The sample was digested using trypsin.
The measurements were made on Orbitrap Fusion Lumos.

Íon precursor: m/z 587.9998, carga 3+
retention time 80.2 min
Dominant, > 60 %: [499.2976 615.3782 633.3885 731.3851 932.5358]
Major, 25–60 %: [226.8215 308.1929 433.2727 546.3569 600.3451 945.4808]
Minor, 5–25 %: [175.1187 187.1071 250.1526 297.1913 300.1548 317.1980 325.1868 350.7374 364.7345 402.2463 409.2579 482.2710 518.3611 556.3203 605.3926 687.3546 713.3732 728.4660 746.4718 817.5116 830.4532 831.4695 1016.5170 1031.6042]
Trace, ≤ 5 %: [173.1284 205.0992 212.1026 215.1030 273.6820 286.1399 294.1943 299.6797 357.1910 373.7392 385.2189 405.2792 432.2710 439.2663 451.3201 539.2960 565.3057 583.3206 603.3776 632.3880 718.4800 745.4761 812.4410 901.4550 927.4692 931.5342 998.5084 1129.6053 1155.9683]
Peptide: [TMTpro]-QLSIADVMTPGGIR
Probability correct: 99%
Modifications: a TMTpro tag on the N-terminus
Theoretical neutral mass: 1760.9779 Da
Precursor error: -0.2 ppm
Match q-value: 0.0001
Observed mass: 1760.978 Da
Identified fragments: y1 (175.1187); internal-DV-CO (187.1071); internal-PGG (212.1026); internal-DV (215.1030); y5++ (250.1526); internal-ADV (286.1399); internal-IAD (300.1548); internal-PGGI (325.1868); y7-H2O++ (357.1910); y4-NH3 (385.2189); y4 (402.2463); a1 (405.2792); b1 (433.2727); y5-NH3 (482.2710); y5 (499.2976); a2 (518.3611); b2 (546.3569); y11++ (565.3057); y6-NH3 (583.3206); y6 (600.3451); a3 (605.3926); b3-H2O (615.3782); b3 (633.3885); y7-H2O (713.3732); a4 (718.4800); b4-H2O (728.4660); y7 (731.3851); b4 (746.4718); y8-H2O (812.4410); b5 (817.5116); y8 (830.4532); y9-H2O (927.4692); b6 (932.5358); y9 (945.4808); y10-H2O (998.5084); y10 (1016.5170); b7 (1031.6042); y11 (1129.6053)